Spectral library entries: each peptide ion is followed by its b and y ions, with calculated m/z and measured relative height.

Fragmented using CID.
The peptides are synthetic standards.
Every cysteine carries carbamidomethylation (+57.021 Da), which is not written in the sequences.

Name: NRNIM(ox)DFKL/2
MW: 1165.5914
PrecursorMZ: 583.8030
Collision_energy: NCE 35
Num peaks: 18
260.197 11 y2
271.151 3 b2
323.160 1 b5²⁺
380.674 3 b6²⁺
385.194 2 b3
407.265 49 y3
454.208 2 b7²⁺
498.278 9 b4
518.256 6 b8²⁺
522.292 3 y4
645.314 15 b5
669.328 2 y5
760.341 100 b6
782.412 1 y6
896.455 1 y7
907.409 77 b7
1035.504 3 b8
1052.556 1 y8

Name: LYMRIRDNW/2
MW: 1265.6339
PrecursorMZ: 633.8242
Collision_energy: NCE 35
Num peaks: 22
205.097 1 y1
277.155 3 b2
319.140 1 y2
339.194 1 b5²⁺
352.180 1 y5²⁺
408.195 1 b3
417.244 7 b6²⁺
430.230 2 y6²⁺
434.167 1 y3
474.758 100 b7²⁺
495.751 1 y7²⁺
564.296 3 b4
577.282 2 y8²⁺
590.268 4 y4
677.380 1 b5
703.352 5 y5
833.481 1 b6
859.453 1 y6
948.508 1 b7
990.494 1 y7
1062.551 1 b8
1153.557 1 y8

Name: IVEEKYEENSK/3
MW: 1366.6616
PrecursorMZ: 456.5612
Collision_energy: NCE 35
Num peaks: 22
147.113 1 y1
213.160 17 b2
234.145 1 y2
300.174 1 b5²⁺
303.640 1 y5²⁺
342.202 1 b3
348.188 1 y3
381.705 1 b6²⁺
385.172 1 y6²⁺
446.227 1 b7²⁺
449.219 2 y7²⁺
471.245 1 b4
477.230 1 y4
513.741 8 y8²⁺
578.262 100 y9²⁺
599.340 1 b5
606.273 1 y5
611.285 1 b10²⁺
627.796 41 y10²⁺
769.336 1 y6
897.431 1 y7
1026.474 1 y8

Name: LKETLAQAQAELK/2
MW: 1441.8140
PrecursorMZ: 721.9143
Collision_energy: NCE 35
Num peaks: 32
242.186 12 b2
260.197 12 y2
330.190 1 y6²⁺
371.229 21 b3
389.239 4 y3
394.219 1 y7²⁺
428.250 1 b8²⁺
429.738 1 y8²⁺
460.277 13 y4
472.277 9 b4
486.280 1 y9²⁺
492.280 1 b9²⁺
527.798 1 b10²⁺
585.361 36 b5
588.335 13 y5
592.320 2 b11²⁺
601.325 1 y11²⁺
648.862 1 b12²⁺
656.398 27 b6
659.372 40 y6
665.372 27 y12²⁺
784.456 17 b7
787.431 37 y7
855.493 11 b8
858.468 100 y8
971.552 33 y9
983.552 13 b9
1054.589 11 b10
1072.600 49 y10
1183.632 40 b11
1201.642 77 y11
1296.716 18 b12

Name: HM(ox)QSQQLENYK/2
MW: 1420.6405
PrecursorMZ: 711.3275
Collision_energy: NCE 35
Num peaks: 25
285.102 28 b2
310.176 27 y2
378.658 4 b6²⁺
413.160 7 b3
424.219 58 y3
435.200 4 b7²⁺
499.722 8 b8²⁺
500.192 10 b4
505.251 1 y8²⁺
553.262 44 y4
569.280 2 y9²⁺
628.251 17 b5
638.275 45 b10²⁺
642.798 86 y10²⁺
666.346 44 y5
756.309 34 b6
794.404 19 y6
869.393 42 b7
922.463 11 y7
998.436 69 b8
1009.495 55 y8
1112.479 47 b9
1137.553 100 y9
1275.542 31 b10
1284.589 31 y10

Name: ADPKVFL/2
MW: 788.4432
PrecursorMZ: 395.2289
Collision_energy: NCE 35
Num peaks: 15
132.102 1 y1
187.071 23 b2
256.147 1 b5²⁺
279.170 1 y2
284.124 1 b3
302.197 100 y5²⁺
329.682 1 b6²⁺
359.710 1 y6²⁺
378.239 1 y3
412.219 1 b4
506.334 1 y4
511.287 1 b5
603.386 60 y5
658.356 4 b6
718.413 1 y6

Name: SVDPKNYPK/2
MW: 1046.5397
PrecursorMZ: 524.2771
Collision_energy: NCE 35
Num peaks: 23
147.113 1 y1
187.108 10 b2
244.166 8 y2
261.140 1 y4²⁺
264.145 1 b5²⁺
302.135 24 b3
321.166 1 b6²⁺
325.187 1 y5²⁺
373.713 100 y6²⁺
399.187 1 b4
402.698 1 b7²⁺
407.229 3 y3
431.227 22 y7²⁺
451.224 2 b8²⁺
480.761 4 y8²⁺
527.282 1 b5
641.325 2 b6
649.367 4 y5
746.420 70 y6
804.389 10 b7
861.446 20 y7
901.441 2 b8
960.515 1 y8

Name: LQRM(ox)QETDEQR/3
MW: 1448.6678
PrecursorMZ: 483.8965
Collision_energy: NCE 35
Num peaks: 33
152.092 1 y2²⁺
175.119 5 y1
199.629 1 b3²⁺
242.150 13 b2
273.147 3 b4²⁺
274.127 1 y4²⁺
303.178 22 y2
324.651 5 y5²⁺
337.176 10 b5²⁺
389.172 2 y6²⁺
398.251 5 b3
401.697 35 b6²⁺
432.220 19 y3
452.221 19 b7²⁺
453.202 15 y7²⁺
509.735 12 b8²⁺
526.719 5 y8²⁺
545.286 4 b4
547.247 34 y4
574.256 9 b9²⁺
604.770 100 y9²⁺
638.285 4 b10²⁺
648.295 56 y5
668.799 42 y10²⁺
673.345 5 b5
777.337 11 y6
802.388 3 b6
903.435 1 b7
905.396 1 y7
1018.462 1 b8
1052.431 1 y8
1147.505 1 b9
1275.563 1 b10

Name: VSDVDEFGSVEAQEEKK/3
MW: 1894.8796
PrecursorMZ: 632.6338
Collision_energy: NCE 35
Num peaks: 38
187.108 3 b2
267.150 1 y4²⁺
275.208 1 y2
302.135 4 b3
331.179 1 y5²⁺
366.698 1 y6²⁺
401.203 3 b4
404.250 1 y3
431.219 1 y7²⁺
480.753 1 y8²⁺
516.230 2 b5
524.269 1 y9²⁺
552.780 2 y10²⁺
626.314 4 y11²⁺
645.273 1 b6
661.352 1 y5
690.836 6 y12²⁺
732.389 1 y6
748.349 42 y13²⁺
792.341 1 b7
797.883 18 y14²⁺
849.362 1 b8
855.397 100 y15²⁺
861.431 1 y7
875.394 1 b16²⁺
898.913 59 y16²⁺
936.395 1 b9
960.500 1 y8
1035.463 1 b10
1047.532 1 y9
1104.553 1 y10
1164.505 1 b11
1235.543 1 b12
1251.622 1 y11
1363.601 1 b13
1380.664 1 y12
1495.691 1 y13
1621.686 1 b15

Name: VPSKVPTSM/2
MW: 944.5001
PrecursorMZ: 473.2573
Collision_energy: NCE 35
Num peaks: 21
150.058 1 y1
197.128 5 b2
237.090 3 y2
256.166 1 b5²⁺
284.160 1 b3
331.681 1 y6²⁺
338.138 1 y3
355.216 1 b7²⁺
375.197 1 y7²⁺
398.732 3 b8²⁺
412.255 2 b4
423.723 100 y8²⁺
435.191 7 y4
511.324 5 b5
534.259 2 y5
608.377 1 b6
662.354 1 y6
709.424 2 b7
749.386 15 y7
796.456 2 b8
846.439 5 y8

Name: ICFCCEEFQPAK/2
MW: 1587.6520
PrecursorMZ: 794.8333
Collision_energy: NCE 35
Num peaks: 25
274.122 19 b2
315.203 71 y3
360.190 1 y6²⁺
421.190 9 b3
424.711 1 y7²⁺
443.261 11 y4
504.726 1 y8²⁺
581.221 6 b4
584.742 3 y9²⁺
590.330 21 y5
658.276 20 y10²⁺
719.372 21 y6
738.291 47 y11²⁺
741.252 5 b5
848.415 17 y7
870.294 8 b6
999.337 12 b7
1008.445 39 y8
1146.405 20 b8
1168.476 45 y9
1274.464 78 b9
1315.545 100 y10
1371.517 2 b10
1442.554 10 b11
1475.575 1 y11

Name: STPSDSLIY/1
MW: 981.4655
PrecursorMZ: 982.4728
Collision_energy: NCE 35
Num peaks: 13
286.140 1 b3
295.165 1 y2
373.172 1 b4
408.249 1 y3
488.199 5 b5
495.281 2 y4
575.231 3 b6
610.308 1 y5
688.315 31 b7
697.340 1 y6
794.393 100 y7
801.399 96 b8
895.441 1 y8

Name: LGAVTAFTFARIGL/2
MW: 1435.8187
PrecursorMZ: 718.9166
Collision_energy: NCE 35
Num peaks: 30
242.150 5 b3
302.207 14 y3
341.218 8 b4
389.235 1 y7²⁺
442.266 7 b5
458.309 41 y4
498.287 1 y9²⁺
513.303 18 b6
529.346 33 y5
568.317 100 b11²⁺
598.345 3 y11²⁺
624.859 42 b12²⁺
633.864 2 y12²⁺
653.369 54 b13²⁺
660.372 19 b7
662.375 6 y13²⁺
676.414 38 y6
761.419 11 b8
777.462 51 y7
908.488 13 b9
924.530 70 y8
979.525 15 b10
995.567 30 y9
1096.615 49 y10
1135.626 60 b11
1195.683 3 y11
1248.710 6 b12
1266.720 1 y12
1305.731 2 b13
1323.742 1 y13

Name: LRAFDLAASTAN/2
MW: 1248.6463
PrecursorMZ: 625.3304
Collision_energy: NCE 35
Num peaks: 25
204.098 6 y2
270.192 6 b2
305.146 6 y3
341.230 10 b3
392.178 22 y4
394.227 2 b7²⁺
429.745 6 b8²⁺
463.215 15 y5
473.261 5 b9²⁺
488.298 19 b4
534.252 12 y6
559.304 100 b11²⁺
568.788 26 y11²⁺
603.325 51 b5
647.336 7 y7
716.409 20 b6
762.363 8 y8
787.446 20 b7
858.483 39 b8
909.431 4 y9
945.515 17 b9
980.468 4 y10
1046.563 21 b10
1117.600 26 b11
1136.569 2 y11